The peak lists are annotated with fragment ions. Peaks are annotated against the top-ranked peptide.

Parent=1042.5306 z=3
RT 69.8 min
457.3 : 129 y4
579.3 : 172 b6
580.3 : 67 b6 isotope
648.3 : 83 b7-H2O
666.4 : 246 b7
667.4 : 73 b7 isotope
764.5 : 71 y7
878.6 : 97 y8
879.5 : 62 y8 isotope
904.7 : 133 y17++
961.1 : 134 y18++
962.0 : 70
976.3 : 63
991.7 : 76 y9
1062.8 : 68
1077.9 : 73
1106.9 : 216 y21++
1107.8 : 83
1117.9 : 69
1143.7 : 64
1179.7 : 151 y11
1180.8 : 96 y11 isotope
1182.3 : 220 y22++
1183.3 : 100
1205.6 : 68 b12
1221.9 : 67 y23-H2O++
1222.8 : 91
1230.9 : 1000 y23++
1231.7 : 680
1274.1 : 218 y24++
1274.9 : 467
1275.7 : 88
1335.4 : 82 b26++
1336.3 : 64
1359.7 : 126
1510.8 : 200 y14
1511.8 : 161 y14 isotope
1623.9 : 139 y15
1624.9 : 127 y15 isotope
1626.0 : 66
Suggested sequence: THGIAVSPC(+47.98)GAYLAIITTEGMINGLHPVNK, low
Observed mass: 3124.570 Da

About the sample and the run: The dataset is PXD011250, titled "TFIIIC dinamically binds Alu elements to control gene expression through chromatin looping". Taxon: Homo sapiens. The sample: extract: chromatin immunoprecipitation, on-bead tryptic digest. Protease: trypsin. Acquired on LTQ Orbitrap Velos with CID. Fragment masses are of low resolution, good to about 0.5 m/z.